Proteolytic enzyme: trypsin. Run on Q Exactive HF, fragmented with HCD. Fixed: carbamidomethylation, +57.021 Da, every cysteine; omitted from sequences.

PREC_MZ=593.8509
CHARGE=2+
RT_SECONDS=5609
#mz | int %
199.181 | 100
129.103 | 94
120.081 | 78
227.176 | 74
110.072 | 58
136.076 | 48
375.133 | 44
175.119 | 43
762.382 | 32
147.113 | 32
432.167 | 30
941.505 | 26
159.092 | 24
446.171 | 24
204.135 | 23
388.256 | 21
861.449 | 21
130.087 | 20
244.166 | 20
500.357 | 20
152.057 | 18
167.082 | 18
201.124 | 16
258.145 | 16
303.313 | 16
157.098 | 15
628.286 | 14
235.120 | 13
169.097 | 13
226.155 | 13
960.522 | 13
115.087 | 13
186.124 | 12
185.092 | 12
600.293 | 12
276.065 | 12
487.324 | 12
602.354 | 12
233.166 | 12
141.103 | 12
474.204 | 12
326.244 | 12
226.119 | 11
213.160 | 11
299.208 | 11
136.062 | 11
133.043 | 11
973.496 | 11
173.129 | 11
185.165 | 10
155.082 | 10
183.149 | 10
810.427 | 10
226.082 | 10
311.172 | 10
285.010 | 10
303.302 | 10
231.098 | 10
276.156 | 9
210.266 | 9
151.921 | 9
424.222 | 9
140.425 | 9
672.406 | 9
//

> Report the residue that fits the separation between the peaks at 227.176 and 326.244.
A gap of 99.068 fits valine (V), residue mass 99.068.

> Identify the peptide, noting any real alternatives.
1) LLVVCDVALGK [99%]

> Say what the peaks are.
129.10 [y1-18], 130.09 [y1-17], 133.04 [Imm-C(cam)], 147.11 [y1], 186.12 [y2-18], 199.18 [a2], 204.14 [y2], 227.18 [b2], 244.17 [y5(2+)], 299.21 [y3-18], 326.24 [b3], 375.13 [int. VCD], 388.26 [y4], 446.17 [int. CDVA], 474.20 [int. VVCD], 487.32 [y5], 602.35 [y6], 762.38 [y7], 861.45 [y8], 960.52 [y9]

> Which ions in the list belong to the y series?
y1, y2, y4, y5, y6, y7, y8 and y9.

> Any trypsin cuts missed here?
Zero.

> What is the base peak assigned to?
You are looking at a2 at m/z 199.181, which corresponds to the first 2 residues (LL), charge 1+, minus CO.

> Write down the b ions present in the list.
b2 and b3.